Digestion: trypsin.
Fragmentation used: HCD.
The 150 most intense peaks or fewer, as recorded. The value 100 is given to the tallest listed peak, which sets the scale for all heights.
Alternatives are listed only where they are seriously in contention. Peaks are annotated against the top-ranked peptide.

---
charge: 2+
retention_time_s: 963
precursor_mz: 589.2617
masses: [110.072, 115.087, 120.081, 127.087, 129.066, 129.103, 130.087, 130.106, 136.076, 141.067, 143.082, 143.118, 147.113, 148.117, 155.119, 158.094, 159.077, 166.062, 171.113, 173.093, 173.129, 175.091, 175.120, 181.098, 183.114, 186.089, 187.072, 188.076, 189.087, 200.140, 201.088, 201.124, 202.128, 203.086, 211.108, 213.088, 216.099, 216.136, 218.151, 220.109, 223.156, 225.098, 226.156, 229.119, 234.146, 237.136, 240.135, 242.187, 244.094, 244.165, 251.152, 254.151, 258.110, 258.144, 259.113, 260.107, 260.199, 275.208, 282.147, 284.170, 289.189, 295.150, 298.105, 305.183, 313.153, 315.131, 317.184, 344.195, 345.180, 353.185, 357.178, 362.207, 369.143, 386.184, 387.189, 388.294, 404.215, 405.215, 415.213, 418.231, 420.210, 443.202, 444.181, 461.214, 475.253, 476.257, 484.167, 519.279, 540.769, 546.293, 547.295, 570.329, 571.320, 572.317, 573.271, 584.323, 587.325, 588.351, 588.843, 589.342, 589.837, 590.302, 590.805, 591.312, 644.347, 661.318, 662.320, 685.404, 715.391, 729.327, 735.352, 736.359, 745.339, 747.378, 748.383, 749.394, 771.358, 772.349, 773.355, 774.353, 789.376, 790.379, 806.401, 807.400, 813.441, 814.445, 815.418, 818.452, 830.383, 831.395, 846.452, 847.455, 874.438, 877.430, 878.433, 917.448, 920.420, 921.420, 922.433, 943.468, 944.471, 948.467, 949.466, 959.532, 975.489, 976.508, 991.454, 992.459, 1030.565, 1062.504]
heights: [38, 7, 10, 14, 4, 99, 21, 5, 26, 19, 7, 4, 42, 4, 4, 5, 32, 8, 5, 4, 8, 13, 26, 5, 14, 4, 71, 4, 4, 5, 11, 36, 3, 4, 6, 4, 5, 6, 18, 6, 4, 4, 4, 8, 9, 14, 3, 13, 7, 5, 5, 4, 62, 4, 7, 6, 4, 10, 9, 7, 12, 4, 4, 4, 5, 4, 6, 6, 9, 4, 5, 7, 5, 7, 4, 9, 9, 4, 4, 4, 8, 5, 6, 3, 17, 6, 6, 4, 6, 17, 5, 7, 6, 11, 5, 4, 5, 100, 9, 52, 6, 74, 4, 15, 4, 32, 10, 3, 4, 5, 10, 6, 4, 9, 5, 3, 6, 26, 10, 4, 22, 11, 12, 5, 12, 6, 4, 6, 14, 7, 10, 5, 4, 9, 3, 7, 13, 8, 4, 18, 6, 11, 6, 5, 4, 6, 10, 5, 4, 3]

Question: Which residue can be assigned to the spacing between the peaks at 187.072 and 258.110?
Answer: Gap: 71.038 | Match: alanine (A) | Residue mass: 71.037

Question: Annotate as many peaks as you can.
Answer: 147.113 y1, 218.151 y2, 289.189 y3, 404.215 y4, 475.253 y5, 546.293 y6, 661.318 y7, 789.376 y8, 920.420 y9, 991.454 y10, 187.072 b2, 258.110 b3, 129.103 y1-H2O, 130.087 y1-NH3, 200.140 y2-H2O, 201.124 y2-NH3, 772.349 y8-NH3, 386.184 y8-H2O++, 159.077 a2, 315.131 int(QDA), 130.106 y1-H2O isotope, 148.117 y1 isotope, 188.076 b2 isotope, 202.128 y2-NH3 isotope, 259.113 b3 isotope, 405.215 y4 isotope, 476.257 y5 isotope, 547.295 y6 isotope, 662.320 y7 isotope, 773.355 y8-NH3 isotope, 774.353 y8-NH3 2nd isotope, 790.379 y8 isotope, 921.420 y9 isotope, 992.459 y10 isotope

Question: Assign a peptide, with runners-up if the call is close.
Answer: GEAMQDAADAAK
Posterior probability: 0.99
Other possibilities: none
Likely co-fragmented peptide: EVAAASEVSGEK/2 at m/z 588.79, with 229.119 b2, 420.210 y4, 519.279 y5, 735.352 y7, 877.430 y9, 948.467 y10